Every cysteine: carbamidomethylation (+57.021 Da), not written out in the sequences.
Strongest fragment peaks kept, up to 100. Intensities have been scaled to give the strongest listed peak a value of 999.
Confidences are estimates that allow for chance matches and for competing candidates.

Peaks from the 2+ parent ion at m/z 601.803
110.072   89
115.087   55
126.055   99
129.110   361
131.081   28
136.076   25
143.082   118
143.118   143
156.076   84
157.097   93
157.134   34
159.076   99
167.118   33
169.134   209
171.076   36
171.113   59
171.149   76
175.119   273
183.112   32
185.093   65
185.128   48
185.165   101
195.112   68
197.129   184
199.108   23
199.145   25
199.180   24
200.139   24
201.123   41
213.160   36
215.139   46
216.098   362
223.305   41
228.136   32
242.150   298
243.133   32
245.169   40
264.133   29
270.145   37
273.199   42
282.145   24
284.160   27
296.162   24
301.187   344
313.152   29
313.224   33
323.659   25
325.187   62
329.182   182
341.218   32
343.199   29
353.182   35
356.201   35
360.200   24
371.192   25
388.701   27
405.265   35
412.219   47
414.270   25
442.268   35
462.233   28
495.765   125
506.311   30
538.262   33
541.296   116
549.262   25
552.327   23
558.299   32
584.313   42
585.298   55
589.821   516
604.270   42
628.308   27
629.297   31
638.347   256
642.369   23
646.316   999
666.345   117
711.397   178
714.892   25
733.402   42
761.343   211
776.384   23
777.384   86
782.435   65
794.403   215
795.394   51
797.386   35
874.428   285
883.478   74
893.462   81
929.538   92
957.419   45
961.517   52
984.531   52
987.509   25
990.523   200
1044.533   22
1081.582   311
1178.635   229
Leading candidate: TGGIIDPSTGER
Probability correct: 0.99
PTMs: none; Theoretical neutral mass: 1201.5939 Da; Explained intensity: 32%; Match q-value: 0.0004; Species: Homo sapiens; Measured neutral mass: 1201.591 Da; Stretches of unproven order: T1-G2, T9-E11
Peaks accounted for:
ion	m/z
a2	131.08
b2	159.08
y1	175.12
b3	216.10
int GGI	228.14
a4	301.19
y6^2	323.66
b4	329.18
int GGII	341.22
a5	414.27
b5	442.27
y4	462.23
y5	549.26
y6-18	628.31
y6	646.32
y7	761.34
y8	874.43
y9	987.51
y10	1044.53

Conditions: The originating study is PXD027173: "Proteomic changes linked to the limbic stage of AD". The sample was prepared from Homo sapiens. Recorded for this sample: material: brain tissue, entorhinal cortex; clinical group: Alzheimer's disease (Braak stage III-IV); extract: NAS-d3 chemical acetylation, unenriched peptides (global proteome and acetylome). Proteolysis: trypsin. Instrument: Q Exactive HF, HCD.